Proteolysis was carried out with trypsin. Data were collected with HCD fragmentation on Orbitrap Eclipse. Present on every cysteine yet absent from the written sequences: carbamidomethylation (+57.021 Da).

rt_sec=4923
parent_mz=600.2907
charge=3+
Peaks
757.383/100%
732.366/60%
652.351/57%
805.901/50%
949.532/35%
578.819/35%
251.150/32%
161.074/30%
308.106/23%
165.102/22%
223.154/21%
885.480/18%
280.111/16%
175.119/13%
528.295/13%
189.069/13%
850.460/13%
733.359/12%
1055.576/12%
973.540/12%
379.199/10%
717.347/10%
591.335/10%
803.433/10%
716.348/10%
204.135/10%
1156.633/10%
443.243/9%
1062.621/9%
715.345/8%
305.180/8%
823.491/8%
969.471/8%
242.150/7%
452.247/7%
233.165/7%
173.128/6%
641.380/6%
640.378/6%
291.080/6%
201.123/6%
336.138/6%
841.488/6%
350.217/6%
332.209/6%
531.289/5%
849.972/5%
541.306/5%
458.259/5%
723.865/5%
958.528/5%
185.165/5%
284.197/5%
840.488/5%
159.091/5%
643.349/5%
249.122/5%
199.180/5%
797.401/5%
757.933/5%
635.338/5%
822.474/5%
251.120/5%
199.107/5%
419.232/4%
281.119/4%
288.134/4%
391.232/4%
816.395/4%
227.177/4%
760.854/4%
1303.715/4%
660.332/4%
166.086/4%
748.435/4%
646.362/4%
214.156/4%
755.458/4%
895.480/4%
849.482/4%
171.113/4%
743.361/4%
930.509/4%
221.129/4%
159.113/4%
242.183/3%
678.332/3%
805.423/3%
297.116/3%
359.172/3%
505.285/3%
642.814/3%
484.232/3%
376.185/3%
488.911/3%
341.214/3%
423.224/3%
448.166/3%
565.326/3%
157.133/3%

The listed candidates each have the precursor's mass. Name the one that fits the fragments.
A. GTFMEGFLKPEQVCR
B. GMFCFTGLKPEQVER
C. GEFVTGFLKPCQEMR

GMFCFTGLKPEQVER (B).

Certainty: 99%
Annotated peaks: 161.074 is a2 | 171.113 is internal GL | 175.119 is y1 | 189.069 is b2 | 221.129 is internal FT-CO | 249.122 is internal FT | 280.111 is internal FC-CO | 308.106 is internal FC | 336.138 is b3 | 379.199 is y6^2+ | 443.243 is y7^2+ | 528.295 is y9^2+ | 531.289 is y4 | 578.819 is y10^2+ | 643.349 is y11-H2O^2+ | 652.351 is y11^2+ | 660.332 is y5 | 732.366 is y12^2+ | 757.383 is y6 | 805.901 is y13^2+ | 885.480 is y7 | 1055.576 is y9 | 1156.633 is y10 | 1303.715 is y11